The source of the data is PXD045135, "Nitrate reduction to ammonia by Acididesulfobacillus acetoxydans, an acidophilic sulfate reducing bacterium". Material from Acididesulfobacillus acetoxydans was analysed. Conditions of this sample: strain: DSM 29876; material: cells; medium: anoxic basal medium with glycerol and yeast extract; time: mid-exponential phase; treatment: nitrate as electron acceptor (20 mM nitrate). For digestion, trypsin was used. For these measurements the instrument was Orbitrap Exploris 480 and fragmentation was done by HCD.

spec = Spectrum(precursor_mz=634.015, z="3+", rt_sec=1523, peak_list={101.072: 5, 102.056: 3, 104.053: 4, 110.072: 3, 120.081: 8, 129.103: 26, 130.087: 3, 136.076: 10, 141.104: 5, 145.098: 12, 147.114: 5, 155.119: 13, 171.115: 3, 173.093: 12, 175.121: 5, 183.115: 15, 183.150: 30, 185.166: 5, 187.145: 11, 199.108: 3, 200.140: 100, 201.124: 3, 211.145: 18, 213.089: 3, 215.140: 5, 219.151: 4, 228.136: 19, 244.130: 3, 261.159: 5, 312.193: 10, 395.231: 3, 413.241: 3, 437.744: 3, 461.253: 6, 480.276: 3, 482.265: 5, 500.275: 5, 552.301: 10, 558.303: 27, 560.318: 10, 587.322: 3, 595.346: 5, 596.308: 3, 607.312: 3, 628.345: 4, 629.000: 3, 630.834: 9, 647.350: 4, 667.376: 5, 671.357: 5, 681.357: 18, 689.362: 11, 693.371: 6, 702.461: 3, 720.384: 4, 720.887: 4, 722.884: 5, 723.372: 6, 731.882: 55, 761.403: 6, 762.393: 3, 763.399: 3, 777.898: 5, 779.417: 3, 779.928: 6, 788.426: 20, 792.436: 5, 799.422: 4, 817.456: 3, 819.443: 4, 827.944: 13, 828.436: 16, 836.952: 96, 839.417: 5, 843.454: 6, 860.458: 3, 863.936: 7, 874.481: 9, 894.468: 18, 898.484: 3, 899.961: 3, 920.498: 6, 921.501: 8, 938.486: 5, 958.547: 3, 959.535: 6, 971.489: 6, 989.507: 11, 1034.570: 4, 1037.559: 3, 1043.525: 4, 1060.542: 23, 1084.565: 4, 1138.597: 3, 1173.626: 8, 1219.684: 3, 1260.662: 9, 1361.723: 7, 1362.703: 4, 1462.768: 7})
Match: NIPLTTSIADLNRETNK, probability 99%
Modifications: none
Chemical formula: C80H138N24O29
Calculated mass: 1899.0062 Da
Matched intensity: 68%
Cleavages seen: 13 of 16
Protein match: succinate dehydrogenase (DEACI_2531, A0A8S0WZ93)
Position in protein: 225-241
Order not fixed by the main ion series: N1-I2, R13-T15
Annotated peaks:
147.114,y1
261.159,y2
647.350,y5
761.403,y6
874.481,y7
437.744,y7++
989.507,y8
1060.542,y9
1173.626,y10
587.322,y10++
1260.662,y11
630.834,y11++
1361.723,y12
681.357,y12++
1462.768,y13
731.882,y13++
788.426,y14++
836.952,y15++
558.303,y15+++
228.136,b2
129.103,y1-H2O
130.087,y1-NH3
244.130,y2-NH3
173.093,y3-NH3++
971.489,y8-H2O
1043.525,y9-NH3
722.884,y13-H2O++
723.372,y13-NH3++
779.417,y14-H2O++
827.944,y15-H2O++
828.436,y15-NH3++
200.140,a2
628.345,precursor-NH3+++
183.115,int. SI-H2O
183.150,int. IP-CO
187.145,int. LT-CO
201.124,int. SI
211.145,int. IP
215.140,int. LT
312.193,int. PLT
413.241,int. PLTT
500.275,int. PLTTS
102.056,Imm-E